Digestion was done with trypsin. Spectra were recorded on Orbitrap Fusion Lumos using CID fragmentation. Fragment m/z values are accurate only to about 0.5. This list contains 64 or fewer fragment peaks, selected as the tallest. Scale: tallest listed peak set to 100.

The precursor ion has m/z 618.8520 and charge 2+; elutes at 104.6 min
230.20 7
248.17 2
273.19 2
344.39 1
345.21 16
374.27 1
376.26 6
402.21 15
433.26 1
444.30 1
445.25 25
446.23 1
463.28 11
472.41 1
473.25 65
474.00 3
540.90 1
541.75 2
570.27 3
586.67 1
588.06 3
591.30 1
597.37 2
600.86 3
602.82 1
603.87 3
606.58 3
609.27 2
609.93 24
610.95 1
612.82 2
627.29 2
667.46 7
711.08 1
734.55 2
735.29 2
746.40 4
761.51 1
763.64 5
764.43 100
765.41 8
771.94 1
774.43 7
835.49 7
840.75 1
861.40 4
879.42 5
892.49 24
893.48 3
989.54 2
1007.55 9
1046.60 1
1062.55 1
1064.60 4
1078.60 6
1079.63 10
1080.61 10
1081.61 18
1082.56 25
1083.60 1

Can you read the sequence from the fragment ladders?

With m/z 618.8520 and charge 2+, the precursor has a neutral mass of 1235.689 Da.

y ladder as read from the C-terminus, with water plus a proton (19.018) as the base:
y1 376.26: +357.24 = K(+229.16)
y2 463.28: +87.02 = S
y4 667.46: +204.18 = maybe F + G, or G + M(+15.99); order not shown
y5 764.43: +96.97 = P
y6 835.49: +71.06 = A
y7 892.49: +57.00 = G
Step from the last y ion to MH+: 344.21 = D with the terminal +229.16

b series, read from the N-terminus, beginning at a proton (1.007):
b1 345.21: +344.20 = D with the terminal +229.16
b2 402.21: +57.00 = G
b3 473.25: +71.04 = A
b4 570.27: +97.02 = P
b5 627.29: +57.02 = G
b6 774.43: +147.14 = F
b7 861.40: +86.97 = S
Last b ion to MH+ minus water: 357.29 = K(+229.16)

The matched peptide is [TMT6plex]-DGAPGFSK[TMT6plex], calculated mass 1235.692 Da.

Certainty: confident
What each peak is:
m/z 764.43: y_5
m/z 473.25: b_3
m/z 445.25: a_3 or y_2-H2O
m/z 609.93: p-H2O++
m/z 892.49: y_7
m/z 345.21: b_1
m/z 402.21: b_2
m/z 463.28: y_2
m/z 765.41: y_5 iso1
m/z 774.43: b_6
m/z 835.49: y_6
m/z 667.46: y_4
m/z 376.26: y_1
m/z 861.40: b_7
m/z 893.48: y_7 iso1
m/z 570.27: b_4
m/z 627.29: b_5